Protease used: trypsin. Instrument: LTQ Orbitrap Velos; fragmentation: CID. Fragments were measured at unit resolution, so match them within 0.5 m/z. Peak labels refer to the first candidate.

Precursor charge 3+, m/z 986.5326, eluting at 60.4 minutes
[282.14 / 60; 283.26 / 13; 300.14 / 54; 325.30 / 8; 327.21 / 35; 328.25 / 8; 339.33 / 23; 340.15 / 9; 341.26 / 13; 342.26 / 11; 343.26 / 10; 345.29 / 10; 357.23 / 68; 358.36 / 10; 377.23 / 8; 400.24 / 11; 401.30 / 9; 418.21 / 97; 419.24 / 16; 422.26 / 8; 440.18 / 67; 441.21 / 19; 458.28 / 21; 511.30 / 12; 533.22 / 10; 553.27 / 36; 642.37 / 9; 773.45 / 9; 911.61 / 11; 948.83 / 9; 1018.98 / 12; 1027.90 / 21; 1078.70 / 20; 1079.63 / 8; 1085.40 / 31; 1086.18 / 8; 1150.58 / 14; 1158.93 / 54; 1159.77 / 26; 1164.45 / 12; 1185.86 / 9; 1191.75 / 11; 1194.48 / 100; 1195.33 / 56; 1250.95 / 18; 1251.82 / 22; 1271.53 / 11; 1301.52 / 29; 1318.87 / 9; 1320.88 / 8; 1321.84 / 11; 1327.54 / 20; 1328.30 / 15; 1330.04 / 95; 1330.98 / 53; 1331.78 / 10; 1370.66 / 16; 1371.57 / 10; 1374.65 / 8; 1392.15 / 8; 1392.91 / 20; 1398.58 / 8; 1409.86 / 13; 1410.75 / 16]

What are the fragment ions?
418.21 y3 +QDR
533.22 y4 +D
1078.70 y6 +IK[+304.2054]
1191.75 y7 +I
1027.90 y14^2
1085.40 y15^2 +D
1158.93 y16^2 +F
1194.48 y17^2 +A
1250.95 y18^2 +L
1301.52 y19^2 +T
1330.04 y20^2 +G
300.14 b3 +[+42.0106]-ASV
357.23 b4 +G
458.28 b5 +T
642.37 b7 +LA
1392.15 b22^2
400.24 y3-H2O
1320.88 y20-H2O^2
282.14 b3-H2O
440.18 b5-H2O
553.27 b6-H2O
358.36 b4+i
419.24 y3+i
441.21 b5-H2O+i
1079.63 y6+i

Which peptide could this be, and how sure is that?
[+42.0106]-ASVGTLAFDEYGRPFLIIK[+304.2054]DQDR
Estimated confidence: fairly high, 90%
Lower-ranked matches: none found

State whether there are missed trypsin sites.
Number missed: 1, directly after K19.

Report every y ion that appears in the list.
y3, y4, y6, y7, y14, y15, y16, y17, y18, y19 and y20.

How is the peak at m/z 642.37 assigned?
The peak at m/z 642.37 belongs to b7, i.e. the first 7 residues (ASVGTLA), charge 1+.

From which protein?
T-complex protein 1 subunit epsilon (Cct5, Q68FQ0, Rattus norvegicus), residues 2 to 24.